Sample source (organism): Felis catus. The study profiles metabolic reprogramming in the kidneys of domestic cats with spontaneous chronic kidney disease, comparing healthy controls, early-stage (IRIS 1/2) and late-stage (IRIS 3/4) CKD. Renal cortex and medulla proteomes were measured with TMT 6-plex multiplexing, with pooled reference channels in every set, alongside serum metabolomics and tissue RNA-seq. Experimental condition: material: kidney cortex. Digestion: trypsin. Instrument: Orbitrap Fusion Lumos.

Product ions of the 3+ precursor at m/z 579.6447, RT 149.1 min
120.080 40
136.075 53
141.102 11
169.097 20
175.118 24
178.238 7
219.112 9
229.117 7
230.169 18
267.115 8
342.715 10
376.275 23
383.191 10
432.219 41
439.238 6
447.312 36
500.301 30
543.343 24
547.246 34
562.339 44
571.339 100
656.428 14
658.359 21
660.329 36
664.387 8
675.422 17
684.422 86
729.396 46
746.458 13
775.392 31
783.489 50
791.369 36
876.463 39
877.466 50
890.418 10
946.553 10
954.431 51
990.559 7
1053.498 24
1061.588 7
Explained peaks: y1+ at 175.118, y4+ at 432.219, y5+ at 547.246, y6+ at 660.329, y7+ at 791.369, y8+ at 954.431, y9+ at 1053.498, b3+ at 500.301, b4+ at 571.339, b5+ at 684.422, b6+ at 783.489, b7+ at 946.553, a4+ at 543.343, a5+ at 656.428, internal ID at 229.117, immonium Y at 136.075, cleaved tag at 230.169
Peptide: [TMT6plex]-GVNAIVYMIDAADR
ID confidence: 0.99
Chemical formula: C73[13C]4H126N19[15N]O23S
Bond coverage: 9 of 13
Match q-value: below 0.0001
Source protein: ADP-ribosylation factor-like protein 8B (ARL8B, A0ABI7W4C8)
Residues: 88-101
Organism: Felis catus
Order not fixed by the main ion series: G1-N3, A11-D13